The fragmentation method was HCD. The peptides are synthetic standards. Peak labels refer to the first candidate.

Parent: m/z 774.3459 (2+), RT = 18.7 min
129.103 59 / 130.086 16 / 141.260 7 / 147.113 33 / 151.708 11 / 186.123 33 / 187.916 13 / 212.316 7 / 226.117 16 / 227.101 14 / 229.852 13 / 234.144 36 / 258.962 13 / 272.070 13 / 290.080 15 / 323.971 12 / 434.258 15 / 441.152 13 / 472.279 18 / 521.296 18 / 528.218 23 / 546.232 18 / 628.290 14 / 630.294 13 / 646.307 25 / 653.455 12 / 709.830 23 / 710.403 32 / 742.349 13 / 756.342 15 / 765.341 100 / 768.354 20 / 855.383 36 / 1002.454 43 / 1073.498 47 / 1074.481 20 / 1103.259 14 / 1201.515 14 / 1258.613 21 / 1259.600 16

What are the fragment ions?
- y1, 147.113
- y2, 234.144
- y4, 434.258
- y5, 521.296
- y7, 768.354
- y8, 855.383
- y9, 1002.454
- y10, 1073.498
- y12, 1258.613
- y13²⁺, 709.830
- b2, 290.080
- b5, 546.232
- y1-H2O, 129.103
- y1-NH3, 130.086
- b2-H2O, 272.070
- b5-H2O, 528.218
- precursor-H2O²⁺, 765.341
- GK internal, 186.123

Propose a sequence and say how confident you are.
#1 EC(cam)GKAFSC(cam)SSSLSK (confidence 99%)

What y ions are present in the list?
y1, y2, y4, y5, y7, y8, y9, y10, y12 and y13.

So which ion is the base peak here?
m/z 765.341 is due to precursor-H2O²⁺, that is, the whole peptide after loss of water.

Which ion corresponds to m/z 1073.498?
The ion y10 gives the peak at m/z 1073.498; it corresponds to the last 10 residues (AFSCSSSLSK), charge 1+.

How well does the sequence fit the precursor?
The m/z calculates to 774.3451, so the error is +1.1 ppm.